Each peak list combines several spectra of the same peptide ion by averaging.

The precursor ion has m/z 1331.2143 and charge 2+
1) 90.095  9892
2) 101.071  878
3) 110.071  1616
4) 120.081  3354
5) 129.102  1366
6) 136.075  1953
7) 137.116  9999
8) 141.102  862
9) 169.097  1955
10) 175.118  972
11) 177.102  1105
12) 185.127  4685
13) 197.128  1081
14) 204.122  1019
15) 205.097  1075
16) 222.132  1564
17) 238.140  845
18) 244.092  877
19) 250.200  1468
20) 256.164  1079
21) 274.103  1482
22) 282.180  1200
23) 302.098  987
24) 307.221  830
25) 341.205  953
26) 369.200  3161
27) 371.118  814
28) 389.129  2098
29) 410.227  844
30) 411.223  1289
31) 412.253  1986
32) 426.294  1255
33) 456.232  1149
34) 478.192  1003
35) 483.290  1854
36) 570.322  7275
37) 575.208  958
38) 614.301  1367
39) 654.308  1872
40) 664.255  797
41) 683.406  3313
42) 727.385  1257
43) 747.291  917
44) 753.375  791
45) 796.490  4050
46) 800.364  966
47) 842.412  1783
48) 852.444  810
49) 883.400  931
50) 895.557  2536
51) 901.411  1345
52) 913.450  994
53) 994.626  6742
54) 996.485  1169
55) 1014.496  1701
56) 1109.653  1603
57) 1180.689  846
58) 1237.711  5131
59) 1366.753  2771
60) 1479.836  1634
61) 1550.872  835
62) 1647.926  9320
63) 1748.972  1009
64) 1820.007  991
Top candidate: IK[+8.0142]GFSGEDATPALEGADVVLISAGVAR[+10.0083], confident, 99%
Chemical formula: C104[13C]12H191N25[15N]6O39
Matched intensity: 63%
Backbone bonds with an ion: 21 of 26
Protein's organism: Escherichia coli
Residues whose order the peaks leave open: I1-K2, F4-E7, G24-V25
Annotated peaks:
ion	m/z
y1	185.127
y2	256.164
y4	412.253
y5	483.290
y6	570.322
y7	683.406
y8	796.490
y9	895.557
y10	994.626
y11	1109.653
y12	1180.689
y13	1237.711
y14	1366.753
y15	1479.836
y16	1550.872
y17	1647.926
y18	1748.972
y19	1820.007
b2	250.200
b3	307.221
b7	727.385
b8	842.412
b9	913.450
b10	1014.496
b10-H2O	996.485
int(PA-CO)	141.102
int(PA)	169.097
int(GF-CO)	177.102
int(GF)	205.097
int(GAD)	244.092
int(SGE)	274.103
int(PAL)	282.180
int(GED)	302.098
int(K[+8.0142]GF)	341.205
int(SGED)	389.129
int(PALE)	411.223
imm F	120.081

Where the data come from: The specimen is from Escherichia coli. Which fragmentation method? HCD.